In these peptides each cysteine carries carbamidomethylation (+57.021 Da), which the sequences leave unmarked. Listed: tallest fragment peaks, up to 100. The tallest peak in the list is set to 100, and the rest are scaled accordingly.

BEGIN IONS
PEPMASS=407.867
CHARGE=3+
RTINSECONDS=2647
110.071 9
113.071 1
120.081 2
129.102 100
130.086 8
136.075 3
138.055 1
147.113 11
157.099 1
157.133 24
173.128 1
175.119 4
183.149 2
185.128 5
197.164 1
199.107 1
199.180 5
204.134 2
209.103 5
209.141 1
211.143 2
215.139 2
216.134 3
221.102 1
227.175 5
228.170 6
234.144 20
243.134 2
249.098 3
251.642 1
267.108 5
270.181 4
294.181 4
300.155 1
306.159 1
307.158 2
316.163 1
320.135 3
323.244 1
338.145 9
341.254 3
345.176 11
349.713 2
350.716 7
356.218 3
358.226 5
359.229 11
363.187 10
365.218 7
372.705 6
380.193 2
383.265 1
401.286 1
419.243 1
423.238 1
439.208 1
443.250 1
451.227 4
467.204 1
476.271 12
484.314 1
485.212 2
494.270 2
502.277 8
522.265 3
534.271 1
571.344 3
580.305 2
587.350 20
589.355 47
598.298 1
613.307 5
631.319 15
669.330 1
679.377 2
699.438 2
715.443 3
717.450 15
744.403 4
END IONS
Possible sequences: {"KSTQAGDDLMR": 0.90}
Molecular formula: C48H84N16O19S
Monoisotopic mass: 1220.5819 Da
Bonds covered: 5 of 10
Protein match: Growth arrest-specific protein 7 (Gas7, Q60780)
Protein positions: 320-330
Assigned peaks:
175.119 → y1
306.159 → y2
419.243 → y3
534.271 → y4
216.134 → b2
199.107 → b2-17
300.155 → b3-17

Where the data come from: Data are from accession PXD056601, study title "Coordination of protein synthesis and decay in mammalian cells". organism=Mus musculus. Protease: trypsin. Run on Orbitrap Exploris 480, fragmented with HCD.